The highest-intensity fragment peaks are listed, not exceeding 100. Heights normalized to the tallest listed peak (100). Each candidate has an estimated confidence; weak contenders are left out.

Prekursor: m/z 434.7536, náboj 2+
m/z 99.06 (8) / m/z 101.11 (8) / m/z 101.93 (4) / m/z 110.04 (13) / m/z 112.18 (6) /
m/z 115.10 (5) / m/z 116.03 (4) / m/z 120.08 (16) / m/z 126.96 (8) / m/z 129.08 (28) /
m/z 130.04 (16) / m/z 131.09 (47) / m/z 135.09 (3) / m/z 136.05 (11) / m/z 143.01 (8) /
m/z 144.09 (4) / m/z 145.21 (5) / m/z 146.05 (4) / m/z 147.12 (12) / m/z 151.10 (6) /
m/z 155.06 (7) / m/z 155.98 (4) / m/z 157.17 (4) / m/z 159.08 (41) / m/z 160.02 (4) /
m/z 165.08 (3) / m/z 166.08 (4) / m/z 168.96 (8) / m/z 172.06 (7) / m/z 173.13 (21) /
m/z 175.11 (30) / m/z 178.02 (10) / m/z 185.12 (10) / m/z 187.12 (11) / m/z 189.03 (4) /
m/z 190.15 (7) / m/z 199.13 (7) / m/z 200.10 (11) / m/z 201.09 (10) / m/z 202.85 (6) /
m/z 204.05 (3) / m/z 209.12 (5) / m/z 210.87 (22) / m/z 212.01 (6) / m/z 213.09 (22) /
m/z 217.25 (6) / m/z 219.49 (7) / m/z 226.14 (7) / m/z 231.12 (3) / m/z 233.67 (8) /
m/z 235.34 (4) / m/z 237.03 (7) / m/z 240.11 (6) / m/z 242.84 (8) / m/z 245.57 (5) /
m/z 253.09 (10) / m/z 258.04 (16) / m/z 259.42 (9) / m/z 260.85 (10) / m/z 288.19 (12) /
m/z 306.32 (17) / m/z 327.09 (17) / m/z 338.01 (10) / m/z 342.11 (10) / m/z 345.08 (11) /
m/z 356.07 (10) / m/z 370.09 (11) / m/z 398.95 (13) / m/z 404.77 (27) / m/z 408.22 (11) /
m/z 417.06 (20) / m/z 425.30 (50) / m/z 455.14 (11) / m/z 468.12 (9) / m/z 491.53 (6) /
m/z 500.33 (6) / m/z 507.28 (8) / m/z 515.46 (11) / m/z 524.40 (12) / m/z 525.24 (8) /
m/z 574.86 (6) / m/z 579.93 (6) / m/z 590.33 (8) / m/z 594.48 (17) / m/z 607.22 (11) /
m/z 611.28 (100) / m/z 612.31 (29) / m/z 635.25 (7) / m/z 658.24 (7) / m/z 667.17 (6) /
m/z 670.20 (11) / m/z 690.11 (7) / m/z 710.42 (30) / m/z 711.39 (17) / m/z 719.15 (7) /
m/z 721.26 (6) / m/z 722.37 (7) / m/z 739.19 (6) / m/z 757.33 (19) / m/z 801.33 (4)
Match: SAVSVHLR
Match confidence: 99%
Modified residues: none
Error: -0.0 ppm
Intensity explained: 39%
Bonds covered: 6 of 7
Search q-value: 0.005
Observed mass: 867.493 Da
Marked peaks:
m/z 175.11: y1
m/z 288.19: y2
m/z 425.30: y3
m/z 524.40: y4
m/z 611.28: y5
m/z 306.32: y5^2
m/z 710.42: y6
m/z 159.08: b2
m/z 258.04: b3
m/z 345.08: b4
m/z 157.17: y1-H2O
m/z 408.22: y3-NH3
m/z 507.28: y4-NH3
m/z 240.11: b3-H2O
m/z 327.09: b4-H2O
m/z 131.09: a2
m/z 110.04: imm. H
m/z 612.31: y5 isotope
m/z 711.39: y6 isotope

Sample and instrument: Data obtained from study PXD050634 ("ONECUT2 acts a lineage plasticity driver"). This sample is of Homo sapiens origin. Conditions of this sample: treatment: Myc-Trap pull-down (bait ONECUT2-myc); extract: Myc-Trap immunoprecipitate, in-gel tryptic digest. Digest: trypsin. Data acquired on Orbitrap Fusion Lumos. Low-resolution MS/MS; allow 0.5 m/z on fragment masses.